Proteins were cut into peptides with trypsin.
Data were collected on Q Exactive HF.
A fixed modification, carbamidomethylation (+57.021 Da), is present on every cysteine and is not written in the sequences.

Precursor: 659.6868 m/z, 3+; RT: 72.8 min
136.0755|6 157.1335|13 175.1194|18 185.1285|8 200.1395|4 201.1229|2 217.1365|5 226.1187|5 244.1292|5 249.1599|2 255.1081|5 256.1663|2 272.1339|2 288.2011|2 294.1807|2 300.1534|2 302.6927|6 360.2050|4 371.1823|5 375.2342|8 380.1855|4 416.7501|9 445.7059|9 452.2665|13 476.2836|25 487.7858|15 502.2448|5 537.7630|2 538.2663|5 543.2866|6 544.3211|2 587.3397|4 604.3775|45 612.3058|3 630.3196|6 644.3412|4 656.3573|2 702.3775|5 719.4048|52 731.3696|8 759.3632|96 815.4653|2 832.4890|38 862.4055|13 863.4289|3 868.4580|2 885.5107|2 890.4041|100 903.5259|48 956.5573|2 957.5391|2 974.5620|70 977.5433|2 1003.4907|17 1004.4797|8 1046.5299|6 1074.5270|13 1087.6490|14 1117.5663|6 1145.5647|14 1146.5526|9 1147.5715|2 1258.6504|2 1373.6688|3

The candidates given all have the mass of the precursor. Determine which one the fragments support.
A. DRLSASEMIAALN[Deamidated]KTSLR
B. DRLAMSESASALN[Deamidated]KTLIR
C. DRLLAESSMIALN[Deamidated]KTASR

(A)

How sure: firm, 99%
Ions assigned: 157.13 is int(IA-CO) | 175.12 is y1 | 185.13 is int(IA) | 201.12 is int(LS) | 244.13 is int(N[Deamidated]K) | 255.11 is b2-NH3 | 256.17 is int(IAA) | 272.13 is b2 | 288.20 is y2 | 294.18 is y5-NH3++ | 300.15 is int(ALN[Deamidated]) | 302.69 is y5++ | 360.21 is y6++ | 371.18 is b7-H2O++ | 375.23 is y3 | 380.19 is b7++ | 416.75 is y7++ | 445.71 is b8++ | 452.27 is y8++ | 476.28 is y4 | 487.79 is y9++ | 502.24 is b9++ | 537.76 is b10++ | 543.29 is b5 | 544.32 is y10++ | 604.38 is y5 | 612.31 is b6-H2O | 630.32 is b6 | 702.38 is y6-NH3 | 719.40 is y6 | 731.37 is a7 | 759.36 is b7 | 815.47 is y7-NH3 | 832.49 is y7 | 862.41 is a8 | 885.51 is y8-H2O | 890.40 is b8 | 903.53 is y8 | 956.56 is y9-H2O | 957.54 is y9-NH3 | 974.56 is y9 | 1003.49 is b9 | 1046.53 is a10 | 1074.53 is b10 | 1087.65 is y10 | 1117.57 is a11 | 1145.56 is b11 | 1258.65 is b12 | 1373.67 is b13